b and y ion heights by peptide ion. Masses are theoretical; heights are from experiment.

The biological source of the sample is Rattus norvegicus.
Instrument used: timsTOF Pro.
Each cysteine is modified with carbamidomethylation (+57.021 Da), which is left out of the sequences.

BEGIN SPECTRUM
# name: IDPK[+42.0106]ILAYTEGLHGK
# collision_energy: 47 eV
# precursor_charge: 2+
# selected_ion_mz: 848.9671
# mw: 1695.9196
m/z & norm. int. % & ion \\
496.28 & 100 & b(4) \\
722.44 & 89 & b(6) \\
341.19 & 75 & y(3) \\
975.49 & 75 & y(9) \\
454.28 & 69 & y(4) \\
741.39 & 69 & y(7) \\
1201.66 & 60 & y(11) \\
1371.76 & 59 & y(12) \\
609.36 & 55 & b(5) \\
956.55 & 55 & b(8) \\
640.34 & 54 & y(6) \\
793.48 & 52 & b(7) \\
904.45 & 52 & y(8) \\
511.30 & 50 & y(5) \\
1088.57 & 43 & y(10) \\
END SPECTRUM

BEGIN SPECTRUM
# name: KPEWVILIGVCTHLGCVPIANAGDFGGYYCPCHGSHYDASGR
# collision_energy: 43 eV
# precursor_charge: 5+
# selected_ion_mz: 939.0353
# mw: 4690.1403
m/z & norm. int. % & ion \\
1045.92 & 100 & y(18)^2 \\
972.38 & 81 & y(17)^2 \\
833.83 & 59 & y(14)^2 \\
648.36 & 54 & b(11)^2 \\
640.35 & 51 & b(5) \\
433.76 & 49 & b(7)^2 \\
1131.94 & 47 & y(20)^2 \\
943.87 & 44 & y(16)^2 \\
982.02 & 44 & b(17)^2 \\
1122.61 & 44 & b(20)^2 \\
505.24 & 43 & y(5) \\
1179.63 & 43 & b(21)^2 \\
518.81 & 42 & b(9)^2 \\
319.17 & 41 & y(3) \\
767.42 & 40 & b(13)^2 \\
672.28 & 39 & y(12)^2 \\
1030.54 & 37 & b(18)^2 \\
698.89 & 36 & b(12)^2 \\
752.30 & 36 & y(13)^2 \\
1260.00 & 35 & y(23)^2 \\
475.21 & 35 & y(9)^2 \\
668.30 & 35 & y(6) \\
932.48 & 33 & b(16)^2 \\
753.43 & 32 & b(6) \\
1087.09 & 32 & b(19)^2 \\
1135.69 & 31 & b(10) \\
1167.46 & 29 & y(21)^2 \\
979.60 & 28 & b(8) \\
1431.73 & 28 & b(27)^2 \\
1103.43 & 26 & y(19)^2 \\
949.41 & 26 & y(9) \\
1086.47 & 26 & y(10) \\
390.21 & 25 & y(4) \\
852.47 & 25 & b(15)^2 \\
1301.17 & 24 & b(24)^2 \\
1503.59 & 23 & y(13) \\
866.51 & 22 & b(7) \\
1224.48 & 22 & y(22)^2 \\
823.96 & 21 & b(14)^2 \\
915.36 & 20 & y(15)^2 \\
805.36 & 19 & y(7) \\
1036.62 & 19 & b(9) \\
1316.54 & 15 & y(24)^2 \\
1343.55 & 8 & y(12) \\
1513.26 & 6 & b(28)^2 \\
541.28 & 5 & b(4) \\
END SPECTRUM

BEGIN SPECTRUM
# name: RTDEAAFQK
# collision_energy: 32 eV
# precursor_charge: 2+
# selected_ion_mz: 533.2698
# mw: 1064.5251
m/z & norm. int. % & ion \\
791.37 & 100 & b(7) \\
644.30 & 93 & b(6) \\
573.26 & 70 & b(5) \\
919.43 & 58 & b(8) \\
502.23 & 51 & b(4) \\
422.24 & 18 & y(3) \\
373.18 & 14 & b(3) \\
275.17 & 13 & y(2) \\
564.31 & 13 & y(5) \\
693.36 & 12 & y(6) \\
493.28 & 11 & y(4) \\
909.43 & 10 & y(8) \\
808.38 & 8 & y(7) \\
END SPECTRUM

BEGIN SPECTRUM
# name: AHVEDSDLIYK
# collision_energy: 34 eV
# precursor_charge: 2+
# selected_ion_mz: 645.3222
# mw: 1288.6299
m/z & norm. int. % & ion \\
308.17 & 100 & b(3) \\
209.10 & 76 & b(2) \\
738.40 & 54 & y(6) \\
754.30 & 49 & b(7) \\
982.47 & 44 & y(8) \\
867.38 & 39 & b(8) \\
1081.54 & 31 & y(9) \\
552.24 & 17 & b(5) \\
980.47 & 8 & b(9) \\
END SPECTRUM

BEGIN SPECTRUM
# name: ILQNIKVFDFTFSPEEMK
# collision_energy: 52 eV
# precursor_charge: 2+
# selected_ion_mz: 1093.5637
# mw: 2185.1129
m/z & norm. int. % & ion \\
469.28 & 100 & b(4) \\
633.29 & 85 & y(5) \\
720.32 & 71 & y(6) \\
582.36 & 53 & b(5) \\
968.44 & 38 & y(8) \\
867.39 & 33 & y(7) \\
1377.60 & 30 & y(11) \\
355.23 & 29 & b(3) \\
407.20 & 20 & y(3) \\
536.24 & 19 & y(4) \\
278.15 & 16 & y(2) \\
956.59 & 14 & b(8) \\
1230.53 & 14 & y(10) \\
1553.84 & 13 & b(13) \\
1115.51 & 11 & y(9) \\
227.18 & 10 & b(2) \\
1604.77 & 9 & y(13) \\
710.46 & 8 & b(6) \\
1476.67 & 8 & y(12) \\
1071.62 & 7 & b(9) \\
1218.69 & 7 & b(10) \\
1466.80 & 4 & b(12) \\
809.52 & 2 & b(7) \\
END SPECTRUM

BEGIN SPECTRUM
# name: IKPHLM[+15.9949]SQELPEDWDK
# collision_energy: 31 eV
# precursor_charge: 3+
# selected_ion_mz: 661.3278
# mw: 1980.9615
m/z & norm. int. % & ion \\
597.32 & 100 & b(10)^2 \\
580.27 & 74 & y(9)^2 \\
645.85 & 72 & b(11)^2 \\
368.71 & 70 & b(6)^2 \\
1080.55 & 61 & b(9) \\
476.26 & 44 & b(8)^2 \\
540.78 & 41 & b(9)^2 \\
902.43 & 38 & y(7) \\
1031.47 & 38 & y(8) \\
823.45 & 36 & b(7) \\
789.34 & 35 & y(6) \\
1193.63 & 30 & b(10) \\
736.42 & 26 & b(6) \\
692.29 & 23 & y(5) \\
870.90 & 21 & y(14)^2 \\
END SPECTRUM

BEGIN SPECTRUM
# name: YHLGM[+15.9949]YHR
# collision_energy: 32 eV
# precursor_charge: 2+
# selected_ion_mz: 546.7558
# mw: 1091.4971
m/z & norm. int. % & ion \\
792.38 & 100 & y(6) \\
679.30 & 75 & y(5) \\
622.28 & 71 & y(4) \\
301.13 & 66 & b(2) \\
929.44 & 44 & y(7) \\
312.18 & 35 & y(2) \\
414.21 & 34 & b(3) \\
918.39 & 28 & b(7) \\
END SPECTRUM

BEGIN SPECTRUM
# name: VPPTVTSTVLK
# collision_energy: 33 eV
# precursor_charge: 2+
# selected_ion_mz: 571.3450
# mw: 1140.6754
m/z & norm. int. % & ion \\
945.56 & 100 & y(9) \\
747.46 & 37 & y(7) \\
848.51 & 34 & y(8) \\
648.39 & 34 & y(6) \\
547.34 & 33 & y(5) \\
260.20 & 31 & y(2) \\
1042.61 & 30 & y(10) \\
783.42 & 24 & b(8) \\
395.23 & 22 & b(4) \\
END SPECTRUM

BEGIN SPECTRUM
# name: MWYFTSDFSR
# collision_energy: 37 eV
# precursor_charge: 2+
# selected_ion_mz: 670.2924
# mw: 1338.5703
m/z & norm. int. % & ion \\
859.39 & 100 & y(7) \\
1022.46 & 58 & y(8) \\
712.33 & 41 & y(6) \\
318.13 & 33 & b(2) \\
481.19 & 31 & b(3) \\
409.22 & 27 & y(3) \\
611.28 & 21 & y(5) \\
262.15 & 20 & y(2) \\
524.25 & 12 & y(4) \\
1208.54 & 8 & y(9) \\
END SPECTRUM

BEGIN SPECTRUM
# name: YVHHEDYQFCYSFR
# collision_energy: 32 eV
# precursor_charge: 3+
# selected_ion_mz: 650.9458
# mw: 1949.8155
m/z & norm. int. % & ion \\
732.31 & 100 & y(5) \\
400.20 & 43 & b(3) \\
391.17 & 42 & b(6)^2 \\
536.73 & 40 & b(8)^2 \\
844.85 & 39 & y(12)^2 \\
610.26 & 36 & b(9)^2 \\
504.22 & 35 & y(7)^2 \\
1219.52 & 35 & b(9) \\
944.39 & 32 & b(7) \\
572.28 & 31 & y(4) \\
776.32 & 31 & y(11)^2 \\
690.28 & 30 & b(10)^2 \\
472.70 & 29 & b(7)^2 \\
322.19 & 28 & y(2) \\
879.38 & 25 & y(6) \\
409.22 & 18 & y(3) \\
781.33 & 18 & b(6) \\
666.30 & 18 & b(5) \\
1007.44 & 15 & y(7) \\
1072.45 & 12 & b(8) \\
1170.50 & 5 & y(8) \\
END SPECTRUM

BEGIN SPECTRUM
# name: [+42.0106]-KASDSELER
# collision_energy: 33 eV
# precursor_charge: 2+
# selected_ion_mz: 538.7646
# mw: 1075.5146
m/z & norm. int. % & ion \\
835.38 & 100 & y(7) \\
242.15 & 50 & b(2) \\
902.41 & 45 & b(8) \\
748.35 & 43 & y(6) \\
906.42 & 39 & y(8) \\
633.32 & 36 & y(5) \\
531.24 & 20 & b(5) \\
END SPECTRUM

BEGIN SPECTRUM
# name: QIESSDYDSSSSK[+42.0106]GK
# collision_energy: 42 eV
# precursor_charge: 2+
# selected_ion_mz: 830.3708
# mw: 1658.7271
m/z & norm. int. % & ion \\
837.39 & 100 & y(8) \\
635.34 & 98 & y(6) \\
722.37 & 84 & y(7) \\
1000.46 & 54 & y(9) \\
1115.49 & 47 & y(10) \\
461.27 & 43 & y(4) \\
548.30 & 37 & y(5) \\
1202.52 & 31 & y(11) \\
204.13 & 25 & y(2) \\
374.24 & 18 & y(3) \\
1289.55 & 9 & y(12) \\
END SPECTRUM